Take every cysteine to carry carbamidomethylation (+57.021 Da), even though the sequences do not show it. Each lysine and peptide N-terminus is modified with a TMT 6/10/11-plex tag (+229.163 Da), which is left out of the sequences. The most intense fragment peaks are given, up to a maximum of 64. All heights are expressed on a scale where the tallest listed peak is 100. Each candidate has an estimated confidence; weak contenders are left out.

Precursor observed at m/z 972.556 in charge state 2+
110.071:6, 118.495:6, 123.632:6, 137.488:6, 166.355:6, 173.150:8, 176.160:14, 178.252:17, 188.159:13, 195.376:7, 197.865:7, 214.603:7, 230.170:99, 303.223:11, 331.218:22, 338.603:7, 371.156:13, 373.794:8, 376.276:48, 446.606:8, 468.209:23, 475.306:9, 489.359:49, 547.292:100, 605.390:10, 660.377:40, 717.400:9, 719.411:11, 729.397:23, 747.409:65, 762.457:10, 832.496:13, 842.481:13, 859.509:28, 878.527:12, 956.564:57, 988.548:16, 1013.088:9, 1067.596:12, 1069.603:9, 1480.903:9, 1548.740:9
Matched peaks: 230.170 = cleaved tag, 303.223 = a1, 331.218 = b1, 371.156 = int. PSAD, 376.276 = y1, 468.209 = int. PPSAD, 489.359 = y2, 547.292 = b3, 660.377 = b4, 719.411 = a5, 729.397 = b5-18, 747.409 = b5, 762.457 = y5, 842.481 = b6-18, 859.509 = y6, 956.564 = y7, 988.548 = b7, 1067.596 = b8-18
Peptide: TTDLSIQPPSADLK (prob. 99%)
Formula: C80[13C]8H148N18[15N]2O28 | Calculated monoisotopic mass: 1943.0981 Da | Taxon: Homo sapiens | Observed mass: 1943.097 Da | Order taken from the database: T2-D3, I6-Q7, S10-D12

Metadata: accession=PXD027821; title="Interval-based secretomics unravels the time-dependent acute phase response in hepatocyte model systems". Species of origin: Homo sapiens. Conditions of this sample: material: secretome (cell culture supernatant). The digesting enzyme was trypsin. Instrument | Q Exactive.